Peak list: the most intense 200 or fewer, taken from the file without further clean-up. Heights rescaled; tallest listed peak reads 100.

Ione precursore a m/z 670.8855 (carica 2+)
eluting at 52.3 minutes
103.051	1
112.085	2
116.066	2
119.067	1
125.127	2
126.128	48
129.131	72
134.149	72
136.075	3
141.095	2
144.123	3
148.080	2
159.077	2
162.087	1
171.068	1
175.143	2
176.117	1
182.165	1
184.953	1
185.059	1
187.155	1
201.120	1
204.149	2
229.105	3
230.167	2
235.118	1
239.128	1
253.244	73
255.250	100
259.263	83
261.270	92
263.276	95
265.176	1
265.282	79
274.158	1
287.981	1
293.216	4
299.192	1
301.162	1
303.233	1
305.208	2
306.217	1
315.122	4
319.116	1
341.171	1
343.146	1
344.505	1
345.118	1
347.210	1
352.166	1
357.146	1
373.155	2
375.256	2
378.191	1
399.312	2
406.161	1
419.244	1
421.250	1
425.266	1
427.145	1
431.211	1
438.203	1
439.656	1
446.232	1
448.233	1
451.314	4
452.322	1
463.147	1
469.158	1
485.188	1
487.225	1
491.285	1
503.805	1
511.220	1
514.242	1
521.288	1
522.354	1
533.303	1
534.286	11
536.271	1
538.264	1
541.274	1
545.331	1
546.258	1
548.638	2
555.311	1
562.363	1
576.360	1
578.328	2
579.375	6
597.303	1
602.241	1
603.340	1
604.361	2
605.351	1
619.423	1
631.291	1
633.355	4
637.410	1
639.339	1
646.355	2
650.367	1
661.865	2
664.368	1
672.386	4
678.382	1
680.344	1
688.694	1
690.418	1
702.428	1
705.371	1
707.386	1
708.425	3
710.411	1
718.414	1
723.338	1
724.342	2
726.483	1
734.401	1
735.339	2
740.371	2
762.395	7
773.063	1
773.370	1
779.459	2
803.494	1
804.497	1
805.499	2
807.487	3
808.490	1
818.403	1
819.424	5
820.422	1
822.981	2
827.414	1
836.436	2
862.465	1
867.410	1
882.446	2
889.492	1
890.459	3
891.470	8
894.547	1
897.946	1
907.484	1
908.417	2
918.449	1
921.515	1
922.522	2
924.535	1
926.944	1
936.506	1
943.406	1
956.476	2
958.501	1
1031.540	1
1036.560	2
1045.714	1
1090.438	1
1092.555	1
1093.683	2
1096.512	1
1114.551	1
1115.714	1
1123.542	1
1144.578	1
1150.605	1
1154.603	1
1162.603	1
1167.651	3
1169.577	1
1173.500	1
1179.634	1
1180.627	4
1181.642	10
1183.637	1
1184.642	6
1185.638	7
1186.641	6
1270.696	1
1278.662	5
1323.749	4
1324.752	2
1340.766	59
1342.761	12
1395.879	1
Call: (+304.21)-NDVEGAK(+304.21)
Confidence: highly likely
PTMs: a TMTpro tag on the N-terminus and a TMTpro tag on K7 | Calculated mass: 1339.7593 Da | Explained intensity: 29% | Measured neutral mass: 1339.756 Da | Stretches of unproven order: none
Labelled peaks: 126.128 -> tag reporter; 129.131 -> tag reporter; 134.149 -> tag reporter; 451.314 -> y1+; 522.354 -> y2+; 534.286 -> b2+; 562.363 -> y3-NH3+; 579.375 -> y3+; 605.351 -> a3+; 633.355 -> b3+; 690.418 -> y4-H2O+; 708.425 -> y4+; 734.401 -> a4+; 762.395 -> b4+; 807.487 -> y5+; 808.490 -> y5+ isotope; 819.424 -> b5+; 820.422 -> b5+ isotope; 862.465 -> a6+; 890.459 -> b6+; 922.522 -> y6+; 1340.766 -> prec+

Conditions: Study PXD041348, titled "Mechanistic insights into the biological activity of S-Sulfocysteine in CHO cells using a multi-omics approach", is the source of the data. This one is from Cricetulus griseus. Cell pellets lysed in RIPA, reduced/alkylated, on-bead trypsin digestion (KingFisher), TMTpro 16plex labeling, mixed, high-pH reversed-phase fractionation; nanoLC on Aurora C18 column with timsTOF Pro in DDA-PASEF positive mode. The sample: run type: fraction series; strain: CHO-K1 GS; material: cells; extract: tryptic peptides, high pH reversed-phase fraction; fraction: fraction 1. For digestion, trypsin was used. Acquired on timsTOF Pro.